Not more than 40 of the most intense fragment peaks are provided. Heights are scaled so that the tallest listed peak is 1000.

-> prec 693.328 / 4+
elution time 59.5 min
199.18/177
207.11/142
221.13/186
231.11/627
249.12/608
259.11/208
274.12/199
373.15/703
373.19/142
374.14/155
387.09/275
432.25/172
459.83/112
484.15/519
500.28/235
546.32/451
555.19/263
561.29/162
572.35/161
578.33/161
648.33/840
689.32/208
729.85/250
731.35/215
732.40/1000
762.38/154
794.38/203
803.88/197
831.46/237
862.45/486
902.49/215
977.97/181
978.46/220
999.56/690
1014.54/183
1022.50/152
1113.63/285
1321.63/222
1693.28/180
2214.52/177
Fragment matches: 432.25: y3, 561.29: y4, 648.33: y5, 729.85: y12(2+), 794.38: y13-H2O(2+), 862.45: y7, 977.97: y16(2+), 1022.50: y8, 1321.63: y11
ID: PKEFNAETFTFHADIC[Carbamidomethyl]TLSEKER
Conf.: fairly high
Matched intensity: 22%
Cleavages seen: 8 of 22
Source protein: Albumin (ALB, P02768)
Protein's organism: Homo sapiens
Observed mass: 2769.283 Da
Order not shown by the fragments: P1-E7, T8-F11, A13-I15, T17-L18, K21-R23

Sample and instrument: The sample derives from Homo sapiens. Conditions of this sample: material: urine; method: MStern blot, Q Exactive, 75 min gradient, DDA. Method used for fragmentation: HCD.